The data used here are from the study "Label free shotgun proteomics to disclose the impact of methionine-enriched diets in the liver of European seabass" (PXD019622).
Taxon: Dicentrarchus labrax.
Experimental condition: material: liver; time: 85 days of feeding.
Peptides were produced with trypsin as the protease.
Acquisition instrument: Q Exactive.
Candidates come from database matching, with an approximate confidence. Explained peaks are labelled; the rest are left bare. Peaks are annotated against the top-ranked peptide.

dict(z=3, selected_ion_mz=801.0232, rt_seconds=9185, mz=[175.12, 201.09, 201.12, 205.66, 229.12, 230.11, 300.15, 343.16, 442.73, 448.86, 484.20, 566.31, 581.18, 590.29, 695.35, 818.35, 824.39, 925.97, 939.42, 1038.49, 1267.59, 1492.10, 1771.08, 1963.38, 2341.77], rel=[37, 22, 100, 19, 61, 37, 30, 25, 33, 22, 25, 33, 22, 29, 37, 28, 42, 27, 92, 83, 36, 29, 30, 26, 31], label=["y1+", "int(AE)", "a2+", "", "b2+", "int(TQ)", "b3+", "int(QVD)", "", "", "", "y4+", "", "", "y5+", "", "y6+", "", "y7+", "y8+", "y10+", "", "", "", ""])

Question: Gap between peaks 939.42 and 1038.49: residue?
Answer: With a residue mass of 99.07, valine (V) matches the gap of 99.07.

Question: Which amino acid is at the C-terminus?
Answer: It is arginine (R).

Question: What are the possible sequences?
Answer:
1) DLAEMQEWMTQVDEEFLMR: 99%

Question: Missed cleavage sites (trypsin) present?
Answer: None.